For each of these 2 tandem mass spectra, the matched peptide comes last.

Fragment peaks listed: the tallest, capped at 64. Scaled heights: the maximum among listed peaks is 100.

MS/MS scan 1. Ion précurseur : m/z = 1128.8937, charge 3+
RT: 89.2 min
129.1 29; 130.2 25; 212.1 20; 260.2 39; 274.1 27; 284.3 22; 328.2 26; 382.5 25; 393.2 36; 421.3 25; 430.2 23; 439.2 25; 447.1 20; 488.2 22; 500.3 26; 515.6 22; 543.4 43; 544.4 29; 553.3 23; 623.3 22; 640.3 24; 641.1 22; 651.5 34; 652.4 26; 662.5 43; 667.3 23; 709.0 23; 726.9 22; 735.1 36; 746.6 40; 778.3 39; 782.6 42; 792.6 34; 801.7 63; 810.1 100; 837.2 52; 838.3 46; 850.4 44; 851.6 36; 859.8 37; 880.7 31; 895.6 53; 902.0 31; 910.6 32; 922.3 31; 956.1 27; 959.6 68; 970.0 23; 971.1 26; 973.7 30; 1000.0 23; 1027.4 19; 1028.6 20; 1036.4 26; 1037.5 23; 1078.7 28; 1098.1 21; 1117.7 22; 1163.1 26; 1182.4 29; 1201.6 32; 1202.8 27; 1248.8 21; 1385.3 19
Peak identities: 260.2 [y2], 430.2 [y4], 543.4 [y5], 1201.6 [y12], 735.1 [y15^2], 439.2 [b4], 1078.7 [b10], 709.0 [b14^2], 810.1 [b16^2], 859.8 [b17^2], 1036.4 [b22^2], 910.6 [b29^3], 129.1 [y1-H2O], 850.4 [b17-H2O^2], 274.1 [a3], 1028.6 [y22^2 or y32^3]
Leading candidate: EGDHDNVLVVGGHSDSVAAGPGINDDGSGIIGILK
Est. probability: 0.90
Protein's organism: Fusarium oxysporum

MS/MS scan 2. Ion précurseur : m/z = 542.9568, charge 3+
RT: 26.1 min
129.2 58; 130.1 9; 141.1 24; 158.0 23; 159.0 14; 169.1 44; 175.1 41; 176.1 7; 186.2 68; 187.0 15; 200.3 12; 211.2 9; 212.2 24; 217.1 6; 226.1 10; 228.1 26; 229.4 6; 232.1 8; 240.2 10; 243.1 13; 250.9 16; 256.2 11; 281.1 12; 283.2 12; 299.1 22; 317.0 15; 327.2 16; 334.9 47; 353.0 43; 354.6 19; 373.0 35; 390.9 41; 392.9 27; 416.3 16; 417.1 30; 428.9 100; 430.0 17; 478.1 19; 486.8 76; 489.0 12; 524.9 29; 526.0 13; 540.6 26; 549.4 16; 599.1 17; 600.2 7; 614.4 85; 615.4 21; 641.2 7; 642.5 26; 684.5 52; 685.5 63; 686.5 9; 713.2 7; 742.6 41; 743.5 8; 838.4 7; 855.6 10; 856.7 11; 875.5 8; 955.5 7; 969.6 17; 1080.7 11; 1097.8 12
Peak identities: 175.1 [y1], 614.4 [y5], 742.6 [y6], 855.6 [y7], 969.6 [y8], 1097.8 [y9], 549.4 [y9^2], 599.1 [y10^2], 642.5 [y11^2], 186.2 [b2], 838.4 [y7-NH3], 1080.7 [y9-NH3], 540.6 [y9-H2O^2], 169.1 [b2-NH3], 240.2 [b3-NH3], 327.2 [b4-NH3], 615.4 [y5 isotope], 743.5 [y6 isotope]
Leading candidate: ANASSVQNIKPQVDR
Est. probability: 0.99
Protein's organism: Fusarium oxysporum

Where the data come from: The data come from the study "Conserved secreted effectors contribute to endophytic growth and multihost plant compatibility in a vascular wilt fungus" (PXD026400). The specimen is from Fusarium oxysporum f. sp. lycopersici 4287. Apoplastic fluid or culture filtrate concentrated on 3 kDa cutoff Amicon columns, separated by SDS-PAGE, gel pieces excised and in-gel trypsin digested; LC-MS/MS on LTQ Orbitrap Elite. Conditions of this sample: strain: 4287; extract: secreted proteins, 3 kDa cutoff concentrate, in-gel trypsin digest. The digestion used trypsin. Acquisition instrument: LTQ Orbitrap Elite. Fragments were measured at unit resolution, so match them within 0.5 m/z.